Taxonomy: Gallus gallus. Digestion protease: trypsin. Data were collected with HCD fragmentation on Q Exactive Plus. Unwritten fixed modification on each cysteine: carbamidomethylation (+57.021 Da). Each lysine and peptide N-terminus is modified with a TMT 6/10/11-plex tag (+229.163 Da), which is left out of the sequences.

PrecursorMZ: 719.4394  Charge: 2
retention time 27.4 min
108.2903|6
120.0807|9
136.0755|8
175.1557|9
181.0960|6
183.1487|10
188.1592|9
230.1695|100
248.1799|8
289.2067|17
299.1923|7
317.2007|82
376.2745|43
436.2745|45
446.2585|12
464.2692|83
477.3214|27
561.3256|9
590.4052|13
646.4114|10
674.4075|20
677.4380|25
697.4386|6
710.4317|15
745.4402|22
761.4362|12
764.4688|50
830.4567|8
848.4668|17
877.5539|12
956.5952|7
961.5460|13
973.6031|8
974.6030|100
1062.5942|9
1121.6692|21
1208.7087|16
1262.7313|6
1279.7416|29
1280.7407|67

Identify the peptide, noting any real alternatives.
SFPISSLTK
How sure: 99%

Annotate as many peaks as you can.
120.0807 = Imm-F, 230.1695 = cleaved tag, 289.2067 = a1, 317.2007 = b1, 376.2745 = y1, 436.2745 = a2, 446.2585 = b2-H2O, 464.2692 = b2, 477.3214 = y2, 561.3256 = b3, 590.4052 = y3, 646.4114 = a4, 674.4075 = b4, 677.4380 = y4, 710.4317 = parent-H2O^2, 761.4362 = b5, 764.4688 = y5, 830.4567 = b6-H2O, 848.4668 = b6, 877.5539 = y6, 956.5952 = y7-H2O, 961.5460 = b7, 974.6030 = y7, 1062.5942 = b8, 1121.6692 = y8

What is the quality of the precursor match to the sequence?
The m/z calculates to 719.4395, so the error is -0.1 ppm.

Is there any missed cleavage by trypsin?
No missed cleavages.

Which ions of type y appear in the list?
y1, y2, y3, y4, y5, y6, y7 and y8.